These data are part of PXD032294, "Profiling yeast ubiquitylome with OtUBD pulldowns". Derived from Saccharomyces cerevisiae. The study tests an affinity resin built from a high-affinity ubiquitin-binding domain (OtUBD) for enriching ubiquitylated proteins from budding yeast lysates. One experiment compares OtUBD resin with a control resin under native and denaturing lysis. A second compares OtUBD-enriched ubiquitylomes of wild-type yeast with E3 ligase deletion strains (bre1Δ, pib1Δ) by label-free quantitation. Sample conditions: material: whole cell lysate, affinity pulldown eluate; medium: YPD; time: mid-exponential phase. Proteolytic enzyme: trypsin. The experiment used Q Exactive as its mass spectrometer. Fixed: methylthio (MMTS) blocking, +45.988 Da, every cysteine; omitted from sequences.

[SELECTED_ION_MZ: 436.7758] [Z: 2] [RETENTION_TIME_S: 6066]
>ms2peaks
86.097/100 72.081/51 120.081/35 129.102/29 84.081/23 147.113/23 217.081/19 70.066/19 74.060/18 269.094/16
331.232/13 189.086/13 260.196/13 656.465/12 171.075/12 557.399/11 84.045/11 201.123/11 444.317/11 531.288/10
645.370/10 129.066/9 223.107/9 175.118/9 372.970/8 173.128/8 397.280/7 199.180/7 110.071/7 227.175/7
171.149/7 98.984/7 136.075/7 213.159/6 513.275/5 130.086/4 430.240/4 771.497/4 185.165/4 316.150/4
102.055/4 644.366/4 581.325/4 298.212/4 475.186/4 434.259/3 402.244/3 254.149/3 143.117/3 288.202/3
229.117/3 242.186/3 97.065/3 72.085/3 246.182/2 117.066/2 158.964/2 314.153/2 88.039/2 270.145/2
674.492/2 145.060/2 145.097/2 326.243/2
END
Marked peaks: 147.11: y(1) +K | 260.20: y(2) +I | 331.23: y(3) +A | 444.32: y(4) +L | 557.40: y(5) +L | 656.47: y(6) +V | 771.50: y(7) +D | 217.08: b(2) +TD | 316.15: b(3) +V | 129.10: y(1)-H2O | 130.09: y(1)-NH3 | 242.19: y(2)-H2O | 74.06: a(1) | 189.09: a(2) | 185.17: internal VL-CO | 199.18: internal LL-CO | 213.16: internal VL | 227.18: internal LL | 298.21: internal LLA | 326.24: internal VLL | 397.28: internal VLLA | 72.08: imm V | 84.08: imm K-NH3 | 86.10: imm L/I | 88.04: imm D
ID: TDVLLAIK, 0.99
Molecular formula: C40H73N9O12
Theoretical neutral mass: 871.5379 Da
Precursor error: -0.9 ppm
Intensity explained: 60%
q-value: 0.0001
From protein: Activator of C kinase protein 1 (ACK1, Q07622)
Protein positions: 427-434
Protein's organism: Saccharomyces cerevisiae
Measured neutral mass: 871.537 Da